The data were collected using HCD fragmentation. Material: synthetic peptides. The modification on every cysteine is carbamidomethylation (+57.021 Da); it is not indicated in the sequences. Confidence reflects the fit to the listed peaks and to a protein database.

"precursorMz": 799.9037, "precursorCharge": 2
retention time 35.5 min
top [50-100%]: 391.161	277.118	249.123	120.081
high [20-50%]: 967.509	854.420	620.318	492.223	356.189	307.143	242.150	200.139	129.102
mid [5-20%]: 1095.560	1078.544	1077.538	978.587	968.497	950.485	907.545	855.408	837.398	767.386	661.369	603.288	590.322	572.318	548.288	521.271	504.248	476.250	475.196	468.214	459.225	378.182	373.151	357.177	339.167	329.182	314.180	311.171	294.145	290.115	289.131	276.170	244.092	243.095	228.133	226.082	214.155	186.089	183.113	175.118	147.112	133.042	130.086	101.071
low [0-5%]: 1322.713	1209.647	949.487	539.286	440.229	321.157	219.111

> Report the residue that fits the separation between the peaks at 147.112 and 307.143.
That is a gap of 160.031, so it matches cysteine (C) with carbamidomethylation (residue mass 160.031).

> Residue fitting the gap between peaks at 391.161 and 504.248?
Delta = 113.087; match: leucine or isoleucine (L/I) (residue mass 113.084).

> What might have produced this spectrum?
FENLQLSFKNACK - 0.99

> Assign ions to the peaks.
{"101.071": "imm Q", "120.081": "imm F", "129.102": "y1-H2O", "130.086": "y1-NH3", "133.042": "imm C(cam)", "147.112": "y1", "186.089": "internal NA", "200.139": "internal NL-CO", "214.155": "internal LQ-CO", "226.082": "internal EN-H2O", "228.133": "internal NL", "242.150": "internal LQ", "244.092": "internal EN", "249.123": "a2", "276.170": "internal FK", "277.118": "b2", "289.131": "y2-H2O", "290.115": "y2-NH3", "307.143": "y2", "311.171": "internal QLS-H2O", "314.180": "internal KNA", "329.182": "internal QLS", "339.167": "internal ENL-H2O", "357.177": "internal ENL", "373.151": "b3-H2O", "378.182": "y3", "391.161": "b3", "475.196": "y4-NH3", "476.250": "a4", "492.223": "y4", "504.248": "b4", "539.286": "y9-H2O++", "548.288": "y9++", "603.288": "y5-NH3", "620.318": "y5", "767.386": "y6", "837.398": "y7-NH3", "854.420": "y7", "949.487": "y8-H2O", "950.485": "y8-NH3", "967.509": "y8", "1077.538": "y9-H2O", "1078.544": "y9-NH3", "1095.560": "y9"}